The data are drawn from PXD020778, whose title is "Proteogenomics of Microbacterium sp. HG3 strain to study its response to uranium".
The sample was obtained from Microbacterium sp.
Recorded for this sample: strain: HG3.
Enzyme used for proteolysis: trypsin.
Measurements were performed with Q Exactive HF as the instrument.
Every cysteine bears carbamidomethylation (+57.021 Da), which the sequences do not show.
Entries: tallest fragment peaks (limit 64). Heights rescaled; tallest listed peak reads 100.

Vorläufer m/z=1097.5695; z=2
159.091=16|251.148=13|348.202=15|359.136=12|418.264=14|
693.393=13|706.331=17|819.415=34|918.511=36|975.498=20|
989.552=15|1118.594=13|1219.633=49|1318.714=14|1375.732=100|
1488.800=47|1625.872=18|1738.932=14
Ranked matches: {"GDWPLHLGVTEAGPAFQGTIK": "confident"}
Modified residues: none
Calculated monoisotopic mass: 2193.1219 Da
Error: +1.2 ppm
Share of listed intensity explained: 100%
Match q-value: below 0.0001
Fragment ions: immonium W 159.091; int LH 251.148; int PLH 348.202; b3 359.136; y4 418.264; y6 693.393; b6 706.331; b7 819.415; y9 918.511; b9 975.498; y10 989.552; y11 1118.594; y12 1219.633; y13 1318.714; y14 1375.732; y15 1488.800; y16 1625.872; y17 1738.932